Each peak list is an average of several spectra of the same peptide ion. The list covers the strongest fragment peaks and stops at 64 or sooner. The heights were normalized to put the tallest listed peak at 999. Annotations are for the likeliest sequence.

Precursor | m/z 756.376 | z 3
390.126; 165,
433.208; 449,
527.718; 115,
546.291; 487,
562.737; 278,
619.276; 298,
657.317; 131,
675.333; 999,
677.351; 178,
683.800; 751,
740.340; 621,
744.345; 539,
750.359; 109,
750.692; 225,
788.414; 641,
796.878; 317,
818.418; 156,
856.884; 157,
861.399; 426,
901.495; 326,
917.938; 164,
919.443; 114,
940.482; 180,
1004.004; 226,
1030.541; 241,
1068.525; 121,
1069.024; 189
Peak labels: 390.126 is b3+, 433.208 is y4+, 546.291 is y5+, 562.737 is b9++, 619.276 is b10++, 657.317 is y6-H2O+, 675.333 is y6+, 683.800 is b11++, 740.340 is b12++, 750.359 is parent-H2O+++, 750.692 is parent-NH3+++, 788.414 is y7+, 796.878 is b13++, 818.418 is y14++, 861.399 is b14++, 901.495 is y8+, 917.938 is b15++, 1004.004 is y17++, 1030.541 is y9+, 1068.525 is y18++, 1069.024 is y18++ M+1
Match: MEELEHFHALEILELGSNR
Match confidence: confident
Alternative assignments: none
Modifications: none
Bonds covered: 11 of 18
Order taken from the database: L4-E5, H6-A9, G16-R19

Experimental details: The sample comes from Zea mays. Precursor fragmentation: CID.